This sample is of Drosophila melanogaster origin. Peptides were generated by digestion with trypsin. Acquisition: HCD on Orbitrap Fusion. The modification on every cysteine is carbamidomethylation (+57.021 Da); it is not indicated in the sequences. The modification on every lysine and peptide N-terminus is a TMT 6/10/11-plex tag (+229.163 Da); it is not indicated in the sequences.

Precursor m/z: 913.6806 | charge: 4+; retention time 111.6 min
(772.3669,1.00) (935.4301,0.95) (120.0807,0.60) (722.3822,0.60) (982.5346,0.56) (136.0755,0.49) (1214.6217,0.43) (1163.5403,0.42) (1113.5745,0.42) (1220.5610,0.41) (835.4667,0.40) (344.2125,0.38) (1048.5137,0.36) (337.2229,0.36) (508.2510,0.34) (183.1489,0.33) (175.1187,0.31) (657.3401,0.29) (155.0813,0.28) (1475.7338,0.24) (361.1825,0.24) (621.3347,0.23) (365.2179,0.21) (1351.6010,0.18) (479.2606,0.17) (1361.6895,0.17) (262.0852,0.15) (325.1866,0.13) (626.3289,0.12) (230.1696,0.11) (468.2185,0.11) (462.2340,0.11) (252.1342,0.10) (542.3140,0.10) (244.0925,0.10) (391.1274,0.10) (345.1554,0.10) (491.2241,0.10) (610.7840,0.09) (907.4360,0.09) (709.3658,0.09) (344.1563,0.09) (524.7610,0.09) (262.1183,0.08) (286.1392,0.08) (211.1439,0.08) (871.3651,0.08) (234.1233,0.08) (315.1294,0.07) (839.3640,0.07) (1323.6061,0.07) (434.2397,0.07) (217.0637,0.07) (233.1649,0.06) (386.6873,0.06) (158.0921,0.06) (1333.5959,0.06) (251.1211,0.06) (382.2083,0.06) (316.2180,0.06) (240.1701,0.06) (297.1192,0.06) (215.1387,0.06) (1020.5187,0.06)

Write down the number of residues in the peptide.
Length: 30 residues.

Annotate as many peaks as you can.
| m/z | ion |
|---|---|
| 120.0807 | imm(F) |
| 136.0755 | imm(Y) |
| 155.0813 | int. PG |
| 158.0921 | y1-NH3+ |
| 175.1187 | y1+ |
| 183.1489 | int. PI-CO |
| 211.1439 | int. PI |
| 215.1387 | int. LT |
| 230.1696 | intact tag |
| 234.1233 | int. NF-CO |
| 244.0925 | int. NE |
| 252.1342 | int. PGP |
| 262.0852 | int. M[Oxidation]N |
| 262.1183 | int. NF |
| 286.1392 | int. LDG |
| 297.1192 | int. NEA-H2O |
| 315.1294 | int. NEA |
| 316.2180 | a1+ |
| 325.1866 | int. PIN |
| 344.1563 | y3-NH3+ |
| 344.2125 | b1+ |
| 361.1825 | y3+ |
| 365.2179 | int. PGPI |
| 382.2083 | int. GPIN |
| 391.1274 | int. M[Oxidation]NE |
| 479.2606 | int. PGPIN |
| 491.2241 | y4-NH3+ |
| 508.2510 | y4+ |
| 542.3140 | b3+ |
| 621.3347 | y5+ |
| 626.3289 | int. PGPINF |
| 657.3401 | b4+ |
| 722.3822 | y6+ |
| 772.3669 | b5+ |
| 835.4667 | y7+ |
| 907.4360 | a6+ |
| 935.4301 | b6+ |
| 982.5346 | y8+ |
| 1020.5187 | y18++ |
| 1048.5137 | b7+ |
| 1113.5745 | y9+ |
| 1163.5403 | b8+ |
| 1214.6217 | y10+ |
| 1220.5610 | b9+ |
| 1323.6061 | a10+ |
| 1333.5959 | b10-H2O+ |
| 1351.6010 | b10+ |
| 1361.6895 | y11+ |
| 1475.7338 | y12+ |

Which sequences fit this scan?
NPTDDYLDGMM[Oxidation]NEAPGPINFTMFLTLFGER
Probability: 0.95